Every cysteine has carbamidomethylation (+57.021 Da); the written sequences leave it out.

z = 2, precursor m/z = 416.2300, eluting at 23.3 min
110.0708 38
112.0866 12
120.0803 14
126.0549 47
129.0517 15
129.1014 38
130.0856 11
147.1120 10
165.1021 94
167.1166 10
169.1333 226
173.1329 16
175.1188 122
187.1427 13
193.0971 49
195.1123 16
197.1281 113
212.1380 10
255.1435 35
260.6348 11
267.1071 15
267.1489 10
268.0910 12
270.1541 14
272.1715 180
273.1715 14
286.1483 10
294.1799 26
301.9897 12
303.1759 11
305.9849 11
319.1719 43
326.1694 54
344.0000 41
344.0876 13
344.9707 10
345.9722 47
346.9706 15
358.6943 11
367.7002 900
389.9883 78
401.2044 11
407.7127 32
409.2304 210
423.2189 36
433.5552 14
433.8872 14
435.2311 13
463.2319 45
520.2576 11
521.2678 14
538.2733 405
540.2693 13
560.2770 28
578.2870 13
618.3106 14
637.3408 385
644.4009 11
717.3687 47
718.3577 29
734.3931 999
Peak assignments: 175.1188 [y1 +R]; 272.1715 [y2 +P]; 409.2304 [y3 +H]; 538.2733 [y4 +E]; 637.3408 [y5 +V]; 319.1719 [y5^2+]; 734.3931 [y6 +P]; 367.7002 [y6^2+]; 195.1123 [b2 +PP]; 294.1799 [b3 +V]; 423.2189 [b4 +E]; 560.2770 [b5 +H]; 255.1435 [y2-17]; 520.2576 [y4-18]; 260.6348 [y4-18^2+]; 717.3687 [y6-17]; 358.6943 [y6-18^2+]; 167.1166 [a2]; 407.7127 [precursor-17^2+]; 169.1333 [internal PV-28]; 197.1281 [internal PV]; 267.1071 [internal EH]; 326.1694 [internal PVE]; 463.2319 [internal PVEH]; 110.0708 [imm H]; 112.0866 [imm R-17]
Proposed peptides:
1) PPVEHPR: very likely, 90%
Mods: none; Chemical formula: C37H58N12O10; Theoretical neutral mass: 830.4399 Da; Precursor error: +6.7 ppm; Backbone bonds with an ion: 6 of 6; Measured neutral mass: 830.445 Da

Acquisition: organism=Homo sapiens. Fragmentation used: HCD.